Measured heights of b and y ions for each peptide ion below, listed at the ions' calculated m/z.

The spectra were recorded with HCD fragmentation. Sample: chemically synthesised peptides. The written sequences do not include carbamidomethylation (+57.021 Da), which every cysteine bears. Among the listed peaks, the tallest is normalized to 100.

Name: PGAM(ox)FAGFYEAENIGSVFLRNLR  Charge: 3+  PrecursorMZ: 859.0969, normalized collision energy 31
155.081/23 <b2>
175.119/10 <y1>
226.119/36 <b3>
288.203/2 <y2>
373.154/42 <b4>
409.753/1 <y6^2+>
502.804/1 <y8^2+>
520.222/18 <b5>
531.314/4 <y9^2+>
587.856/2 <y10^2+>
591.260/16 <b6>
644.878/13 <y11^2+>
648.281/4 <b7>
709.399/4 <y12^2+>
744.918/19 <y13^2+>
795.349/5 <b8>
809.439/16 <y14^2+>
890.971/35 <y15^2+>
958.413/2 <b9>
964.505/20 <y16^2+>
993.016/100 <y17^2+>
1028.534/70 <y18^2+>
1061.621/3 <y9>
1087.455/2 <b10>
1102.068/50 <y19^2+>
1158.492/1 <b11>
1175.586/9 <y20^2+>
1211.105/6 <y21^2+>
1239.615/13 <y22^2+>
1287.535/1 <b12>

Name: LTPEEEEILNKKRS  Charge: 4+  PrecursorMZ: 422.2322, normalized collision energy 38
106.050/5 <y1>
215.139/62 <b2>
249.161/2 <y6^3+>
259.674/5 <y4^2+>
262.151/21 <y2>
312.192/1 <b3>
316.696/31 <y5^2+>
373.238/60 <y6^2+>
390.246/49 <y3>
429.780/34 <y7^2+>
441.234/4 <b4>
491.263/4 <y12^3+>
494.301/14 <y8^2+>
518.341/52 <y4>
558.822/9 <y9^2+>
570.277/2 <b5>
623.344/5 <y10^2+>
632.384/100 <y5>
687.865/9 <y11^2+>
699.320/2 <b6>
745.468/65 <y6>
858.552/12 <y7>
987.595/5 <y8>
1116.637/4 <y9>

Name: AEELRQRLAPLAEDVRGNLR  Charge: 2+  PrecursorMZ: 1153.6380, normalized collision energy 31
175.119/26 <y1>
288.203/10 <y2>
330.130/11 <b3>
459.267/37 <y4>
599.315/20 <b5>
714.437/100 <y6>
796.923/15 <b14^2+>
829.464/25 <y7>
924.508/12 <b16^2+>
953.019/16 <b17^2+>
989.077/26 <y17^2+>
1010.040/17 <b18^2+>
1053.598/16 <y18^2+>
1066.582/68 <b19^2+>
1067.596/75 <b9>

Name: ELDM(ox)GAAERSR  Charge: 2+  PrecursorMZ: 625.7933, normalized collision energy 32
175.119/32 <y1>
262.151/12 <y2>
373.699/14 <y7^2+>
418.252/12 <y3>
447.217/100 <y8^2+>
746.390/12 <y7>
1076.468/10 <b10>

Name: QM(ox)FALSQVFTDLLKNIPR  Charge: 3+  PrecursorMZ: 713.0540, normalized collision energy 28
175.119/6 <y1>
272.172/9 <y2>
276.101/8 <b2>
499.299/11 <y4>
535.322/7 <y9^2+>
608.856/14 <y10^2+>
627.394/16 <y5>
658.390/16 <y11^2+>
722.420/15 <y12^2+>
740.478/5 <y6>
765.936/100 <y13^2+>
822.478/64 <y14^2+>
857.996/38 <y15^2+>
931.530/40 <y16^2+>
968.589/8 <y8>
1069.636/9 <y9>
1216.705/13 <y10>

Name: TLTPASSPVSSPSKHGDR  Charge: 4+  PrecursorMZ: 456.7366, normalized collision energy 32
175.119/37 <y1>
215.139/68 <b2>
242.617/18 <y4^2+>
306.664/6 <y5^2+>
316.187/15 <b3>
347.167/23 <y3>
350.180/5 <y6^2+>
357.184/4 <y10^3+>
389.535/42 <y11^3+>
398.707/82 <y7^2+>
442.223/27 <y8^2+>
484.226/42 <y4>
485.739/100 <y9^2+>
503.587/41 <y15^3+>
535.273/36 <y10^2+>
537.269/12 <y16^3+>
571.309/4 <b6>
583.799/100 <y11^2+>
612.321/10 <y5>
627.315/24 <y12^2+>
658.341/4 <b7>
670.831/36 <y13^2+>
699.353/15 <y6>
706.350/39 <y14^2+>
754.876/8 <y15^2+>
755.393/9 <b8>
796.406/51 <y7>
883.438/13 <y8>
970.470/33 <y9>
1069.538/8 <y10>
1166.591/3 <y11>

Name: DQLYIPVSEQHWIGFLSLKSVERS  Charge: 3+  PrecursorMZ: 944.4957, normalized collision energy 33
244.093/67 <b2>
262.151/2 <y2>
357.177/68 <b3>
391.194/1 <y3>
490.262/1 <y4>
520.240/22 <b4>
577.294/6 <y5>
611.843/1 <y11^2+>
633.324/4 <b5>
705.389/4 <y6>
761.425/2 <y13^2+>
818.473/1 <y7>
829.954/5 <y14^2+>
893.984/3 <y15^2+>
905.505/7 <y8>
958.505/2 <y16^2+>
1002.021/10 <y17^2+>
1018.589/3 <y9>
1051.555/3 <y18^2+>
1100.081/100 <y19^2+>
1156.624/18 <y20^2+>
1165.658/3 <y10>
1222.679/15 <y11>
1238.155/10 <y21^2+>
1294.697/4 <y22^2+>
1335.763/7 <y12>
1521.842/3 <y13>

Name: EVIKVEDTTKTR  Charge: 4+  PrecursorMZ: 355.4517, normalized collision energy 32
175.119/68 <y1>
229.118/29 <b2>
253.158/13 <y4^2+>
276.167/78 <y2>
303.682/34 <y5^2+>
359.868/16 <y9^3+>
361.196/34 <y6^2+>
397.563/4 <y10^3+>
404.262/90 <y3>
425.717/51 <y7^2+>
457.745/8 <b8^2+>
475.251/65 <y8^2+>
505.309/77 <y4>
539.299/51 <y9^2+>
606.357/69 <y5>
721.384/100 <y6>
850.427/91 <y7>
949.495/27 <y8>

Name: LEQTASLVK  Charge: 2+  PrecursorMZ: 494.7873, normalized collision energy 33
147.113/52 <y1>
243.134/63 <b2>
246.181/23 <y2>
359.265/10 <y3>
371.193/7 <b3>
446.297/27 <y4>
517.334/26 <y5>
618.382/58 <y6>
746.441/100 <y7>
875.483/39 <y8>

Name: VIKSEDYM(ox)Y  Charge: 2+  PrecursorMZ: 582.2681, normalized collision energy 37
182.081/100 <y1>
213.160/39 <b2>
329.117/64 <y2>
336.682/10 <b6^2+>
341.255/8 <b3>
418.213/2 <b7^2+>
428.287/13 <b4>
491.731/3 <b8^2+>
492.180/5 <y3>
557.329/18 <b5>
672.356/79 <b6>
835.420/36 <b7>
951.376/20 <y7>
982.455/3 <b8>
1064.460/4 <y8>

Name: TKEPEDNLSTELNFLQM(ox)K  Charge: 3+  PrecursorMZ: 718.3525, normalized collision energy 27
147.113/14 <y1>
230.150/30 <b2>
294.148/26 <y2>
359.193/27 <b3>
398.705/4 <y6^2+>
407.682/4 <b7^2+>
422.207/29 <y3>
455.247/11 <y7^2+>
464.225/21 <b8^2+>
507.741/9 <b9^2+>
535.291/51 <y4>
570.292/12 <y9^2+>
585.288/4 <b5>
622.786/26 <b11^2+>
679.328/15 <b12^2+>
682.359/54 <y5>
700.315/12 <b6>
736.349/12 <b13^2+>
796.402/100 <y6>
809.883/15 <b14^2+>
814.358/36 <b7>
866.425/5 <b15^2+>
897.933/12 <y15^2+>
909.486/55 <y7>
927.442/30 <b8>
1014.474/18 <b9>
1038.529/27 <y8>
1115.521/14 <b10>
1139.577/29 <y9>
1226.609/21 <y10>
1244.564/31 <b11>
1357.648/8 <b12>

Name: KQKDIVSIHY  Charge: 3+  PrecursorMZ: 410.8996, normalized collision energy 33
182.081/15 <y1>
250.645/7 <b4^2+>
257.161/6 <b2>
307.187/4 <b5^2+>
319.140/100 <y2>
385.256/4 <b3>
432.224/9 <y3>
487.769/1 <y8^2+>
500.283/13 <b4>
519.256/53 <y4>
613.367/11 <b5>
618.325/24 <y5>
712.435/1 <b6>
731.409/2 <y6>
799.467/4 <b7>
846.436/3 <y7>
912.551/3 <b8>

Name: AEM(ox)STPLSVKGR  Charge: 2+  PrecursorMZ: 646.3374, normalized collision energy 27
175.119/2 <y1>
201.087/7 <b2>
232.140/9 <y2>
348.122/15 <b3>
360.235/7 <y3>
378.740/1 <y7^2+>
429.264/2 <y8^2+>
435.154/4 <b4>
459.304/4 <y4>
472.780/1 <y9^2+>
536.202/9 <b5>
546.298/37 <y10^2+>
610.819/7 <y11^2+>
659.420/2 <y6>
746.339/1 <b7>
756.473/100 <y7>
833.371/1 <b8>
857.520/11 <y8>
944.552/24 <y9>
1091.588/5 <y10>